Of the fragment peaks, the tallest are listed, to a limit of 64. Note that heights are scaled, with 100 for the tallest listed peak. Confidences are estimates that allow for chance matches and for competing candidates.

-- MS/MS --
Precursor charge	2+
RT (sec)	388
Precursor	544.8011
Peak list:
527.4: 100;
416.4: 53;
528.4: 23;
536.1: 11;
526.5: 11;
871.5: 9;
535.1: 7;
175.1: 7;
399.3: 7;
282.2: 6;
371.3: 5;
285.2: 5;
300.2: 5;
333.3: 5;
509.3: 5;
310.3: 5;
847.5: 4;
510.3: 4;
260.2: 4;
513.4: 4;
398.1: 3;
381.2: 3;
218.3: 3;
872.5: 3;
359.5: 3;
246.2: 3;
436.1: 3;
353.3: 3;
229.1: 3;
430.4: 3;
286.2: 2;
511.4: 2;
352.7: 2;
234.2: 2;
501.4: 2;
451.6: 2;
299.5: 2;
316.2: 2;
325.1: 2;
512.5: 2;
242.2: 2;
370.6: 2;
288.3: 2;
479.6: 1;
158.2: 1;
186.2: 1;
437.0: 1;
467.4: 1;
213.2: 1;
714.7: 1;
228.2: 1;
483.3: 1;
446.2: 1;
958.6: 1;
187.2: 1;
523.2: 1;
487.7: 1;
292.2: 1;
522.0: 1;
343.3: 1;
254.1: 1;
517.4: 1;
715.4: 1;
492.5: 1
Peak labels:
  218.3 y2 +AK
  333.3 y3 +D
  847.5 y8
  871.5 b8
  282.2 b3-NH3
  536.1 prec-H2O^2
  872.5 b8 isotope
Sequence: LQGTKVEDAK
Probability: 95%
Other possibilities: n/a
Calculated mass: 1087.5873 Da; Share of listed intensity explained: 12%; Bonds covered: 3 of 9; Neutral mass: 1087.588 Da; Order taken from the database: L1-Q2, G3-E7, A9-K10

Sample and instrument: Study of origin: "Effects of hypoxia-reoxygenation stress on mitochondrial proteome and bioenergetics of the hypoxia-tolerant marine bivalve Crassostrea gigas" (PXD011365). In terms of species, the sample is from Magallana gigas. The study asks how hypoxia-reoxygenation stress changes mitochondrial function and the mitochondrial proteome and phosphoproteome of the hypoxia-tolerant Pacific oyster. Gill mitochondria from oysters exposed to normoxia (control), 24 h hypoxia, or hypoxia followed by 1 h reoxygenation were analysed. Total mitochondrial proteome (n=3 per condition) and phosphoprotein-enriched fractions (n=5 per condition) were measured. The sample: material: gill mitochondria. Digestion was done with trypsin. The peptide ions were fragmented by CID. Fragments were measured at unit resolution, so match them within 0.5 m/z.